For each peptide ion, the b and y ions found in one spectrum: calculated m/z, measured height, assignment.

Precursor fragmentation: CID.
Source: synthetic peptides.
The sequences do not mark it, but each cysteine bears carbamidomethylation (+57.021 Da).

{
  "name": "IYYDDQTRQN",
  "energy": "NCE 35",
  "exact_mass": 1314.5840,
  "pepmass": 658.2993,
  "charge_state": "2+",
  "mz": [261.119, 277.155, 417.220, 440.218, 518.268, 520.226, 528.243, 555.245, 592.273, 601.757, 646.327, 670.272, 761.354, 798.330, 876.381, 899.378, 1039.444, 1055.479, 1183.538, 1202.507],
  "intensity": [100, 440, 320, 130, 290, 550, 40, 120, 370, 250, 190, 80, 260, 120, 460, 120, 1000, 370, 90, 40],
  "assignment": ["y2", "b2", "y3", "b3", "y4", "y8++", "b8++", "b4", "b9++", "y9++", "y5", "b5", "y6", "b6", "y7", "b7", "y8", "b8", "b9", "y9"]
}

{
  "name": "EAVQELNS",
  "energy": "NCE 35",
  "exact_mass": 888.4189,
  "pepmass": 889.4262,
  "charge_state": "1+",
  "mz": [300.155, 428.214, 462.219, 557.257, 590.278, 670.341, 689.346, 760.384, 784.384],
  "intensity": [30, 100, 70, 290, 210, 1000, 140, 30, 710],
  "assignment": ["b3", "b4", "y4", "b5", "y5", "b6", "y6", "y7", "b7"]
}

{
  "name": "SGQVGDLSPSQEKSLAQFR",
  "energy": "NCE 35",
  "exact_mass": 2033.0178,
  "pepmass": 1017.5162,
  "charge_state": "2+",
  "mz": [322.187, 372.188, 450.246, 521.283, 544.236, 597.317, 634.367, 645.844, 657.320, 689.360, 721.399, 744.352, 745.902, 803.415, 831.926, 841.405, 849.494, 881.460, 928.437, 945.489, 974.000, 978.537, 1056.496, 1106.595, 1185.538, 1193.627, 1290.680, 1313.633, 1377.712, 1400.665, 1490.796, 1513.749, 1584.786, 1605.823, 1662.845, 1712.845, 1761.913, 1859.913],
  "intensity": [20, 20, 50, 90, 60, 10, 70, 120, 50, 60, 250, 80, 210, 70, 210, 10, 180, 210, 30, 50, 40, 120, 10, 50, 40, 60, 1000, 40, 510, 30, 260, 60, 40, 30, 110, 30, 10, 30],
  "assignment": ["y2", "b4", "y3", "y4", "b6", "y10++", "y5", "y11++", "b7", "y12++", "y6", "b8", "y13++", "y14++", "y15++", "b9", "y7", "y16++", "b10", "y17++", "y18++", "y8", "b11", "y9", "b12", "y10", "y11", "b13", "y12", "b14", "y13", "b15", "b16", "y14", "y15", "b17", "y16", "b18"]
}

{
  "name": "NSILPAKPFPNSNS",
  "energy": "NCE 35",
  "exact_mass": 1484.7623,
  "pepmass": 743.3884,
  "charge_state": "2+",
  "mz": [315.166, 411.248, 428.250, 518.221, 525.303, 529.767, 586.309, 596.340, 633.846, 642.851, 665.289, 686.367, 690.867, 724.435, 762.342, 890.437, 961.474, 968.556, 1058.526, 1171.611, 1179.652, 1266.684, 1284.695],
  "intensity": [280, 20, 200, 230, 30, 60, 80, 30, 30, 40, 10, 20, 120, 30, 80, 40, 20, 270, 1000, 210, 20, 20, 10],
  "assignment": ["b3", "b8++", "b4", "y5", "b5", "y10++", "y11++", "b6", "b12++", "y12++", "y6", "y13++", "b13++", "b7", "y7", "y8", "y9", "b9", "y10", "y11", "b11", "b12", "y12"]
}

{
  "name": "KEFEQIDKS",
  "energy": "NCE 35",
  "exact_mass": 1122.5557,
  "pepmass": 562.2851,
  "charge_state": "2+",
  "mz": [234.145, 258.145, 331.661, 349.172, 388.203, 405.213, 433.716, 445.716, 462.256, 498.238, 509.764, 534.256, 590.314, 662.314, 719.357, 775.398, 866.425, 890.425, 995.468, 1018.520],
  "intensity": [210, 70, 20, 150, 30, 100, 20, 10, 80, 50, 90, 200, 120, 160, 80, 560, 380, 1000, 410, 80],
  "assignment": ["y2", "b2", "b5++", "y3", "b6++", "b3", "y7++", "b7++", "y4", "y8++", "b8++", "b4", "y5", "b5", "y6", "b6", "y7", "b7", "y8", "b8"]
}

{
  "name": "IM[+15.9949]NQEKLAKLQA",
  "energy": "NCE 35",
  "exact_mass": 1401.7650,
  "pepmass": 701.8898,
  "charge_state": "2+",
  "mz": [218.114, 261.127, 331.198, 459.293, 503.228, 530.330, 536.795, 571.830, 593.337, 632.271, 643.414, 645.348, 657.366, 760.366, 771.509, 873.450, 900.551, 944.487, 1028.610, 1072.582, 1142.653, 1185.666],
  "intensity": [38, 77, 115, 269, 77, 192, 77, 269, 231, 154, 192, 192, 1000, 38, 231, 192, 154, 461, 38, 385, 192, 308],
  "assignment": ["y2", "b2", "y3", "y4", "b4", "y5", "b9++", "y10++", "b10++", "b5", "y6", "y11++", "b11++", "b6", "y7", "b7", "y8", "b8", "y9", "b9", "y10", "b10"]
}

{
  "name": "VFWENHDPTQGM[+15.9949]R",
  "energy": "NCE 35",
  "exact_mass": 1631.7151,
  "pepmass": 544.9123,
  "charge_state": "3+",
  "mz": [247.144, 353.171, 379.176, 433.223, 464.701, 507.234, 536.235, 563.751, 600.757, 627.781, 693.796, 705.335, 767.331, 928.395],
  "intensity": [90, 30, 30, 10, 20, 40, 80, 10, 50, 20, 1000, 30, 90, 20],
  "assignment": ["b2", "y6++", "y3", "b3", "b7++", "y4", "y9++", "b9++", "y10++", "b10++", "y11++", "y6", "y12++", "b7"]
}

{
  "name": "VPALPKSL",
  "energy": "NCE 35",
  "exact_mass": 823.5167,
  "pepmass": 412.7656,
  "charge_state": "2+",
  "mz": [197.128, 219.134, 268.166, 347.229, 363.231, 381.250, 444.282, 557.366, 606.397, 628.403, 725.456],
  "intensity": [70, 20, 20, 10, 1000, 60, 140, 40, 40, 190, 40],
  "assignment": ["b2", "y2", "b3", "y3", "y7++", "b4", "y4", "y5", "b6", "y6", "y7"]
}

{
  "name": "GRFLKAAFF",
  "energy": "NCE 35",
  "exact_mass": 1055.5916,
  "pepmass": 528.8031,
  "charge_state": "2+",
  "mz": [166.086, 214.130, 301.692, 313.155, 337.211, 361.198, 372.729, 384.192, 422.242, 446.264, 455.229, 474.282, 500.292, 583.324, 602.377, 673.414, 696.408, 744.452, 843.476, 891.520],
  "intensity": [138, 57, 11, 701, 92, 92, 184, 34, 11, 1000, 540, 655, 126, 80, 529, 356, 23, 1000, 80, 138],
  "assignment": ["y1", "b2", "b5++", "y2", "b6++", "b3", "b7++", "y3", "y7++", "b8++", "y4", "b4", "y8++", "y5", "b5", "b6", "y6", "b7", "y7", "b8"]
}

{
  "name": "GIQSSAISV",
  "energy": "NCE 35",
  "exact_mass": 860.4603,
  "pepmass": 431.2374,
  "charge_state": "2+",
  "mz": [171.113, 205.118, 299.171, 318.202, 386.203, 389.239, 473.235, 476.271, 544.273, 563.304, 657.357, 691.362, 744.389],
  "intensity": [79, 876, 169, 337, 135, 225, 157, 135, 382, 281, 1000, 112, 472],
  "assignment": ["b2", "y2", "b3", "y3", "b4", "y4", "b5", "y5", "b6", "y6", "b7", "y7", "b8"]
}

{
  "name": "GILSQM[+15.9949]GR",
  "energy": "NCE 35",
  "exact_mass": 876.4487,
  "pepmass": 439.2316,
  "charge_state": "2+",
  "mz": [171.113, 175.119, 232.140, 284.197, 354.179, 371.229, 379.176, 410.721, 499.287, 507.234, 594.266, 646.323, 703.344, 707.350],
  "intensity": [120, 10, 60, 170, 1000, 80, 90, 10, 30, 130, 570, 40, 10, 320],
  "assignment": ["b2", "y1", "y2", "b3", "y6++", "b4", "y3", "y7++", "b5", "y4", "y5", "b6", "b7", "y6"]
}

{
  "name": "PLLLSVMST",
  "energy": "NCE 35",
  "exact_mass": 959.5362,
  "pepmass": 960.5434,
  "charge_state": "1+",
  "mz": [324.228, 338.138, 437.206, 524.238, 623.413, 637.323, 750.407, 754.453, 841.485, 863.491],
  "intensity": [90, 10, 260, 220, 1000, 130, 120, 810, 780, 50],
  "assignment": ["b3", "y3", "y4", "y5", "b6", "y6", "y7", "b7", "b8", "y8"]
}

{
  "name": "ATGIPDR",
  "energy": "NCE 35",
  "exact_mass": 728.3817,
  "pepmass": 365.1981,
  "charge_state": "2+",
  "mz": [173.092, 175.119, 230.114, 329.680, 343.198, 387.199, 440.250, 500.283, 557.304],
  "intensity": [210, 20, 20, 60, 610, 1000, 10, 40, 620],
  "assignment": ["b2", "y1", "b3", "y6++", "b4", "y3", "b5", "y4", "y5"]
}

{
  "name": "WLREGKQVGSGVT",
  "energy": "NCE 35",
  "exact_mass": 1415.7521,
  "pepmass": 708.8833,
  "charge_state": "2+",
  "mz": [300.171, 363.187, 420.209, 449.748, 456.272, 499.283, 519.277, 527.793, 559.302, 571.309, 585.314, 599.820, 615.844, 642.336, 647.336, 649.354, 770.431, 775.431, 832.452, 898.489, 961.495, 997.558, 1054.579, 1117.596, 1141.611, 1198.633],
  "intensity": [40, 20, 40, 50, 150, 100, 100, 150, 130, 210, 190, 270, 70, 140, 90, 1000, 320, 30, 60, 300, 70, 560, 120, 80, 30, 30],
  "assignment": ["b2", "y4", "y5", "b7++", "b3", "b8++", "y6", "b9++", "y11++", "b10++", "b4", "b11++", "y12++", "b5", "y7", "b12++", "b6", "y8", "y9", "b7", "y10", "b8", "b9", "y11", "b10", "b11"]
}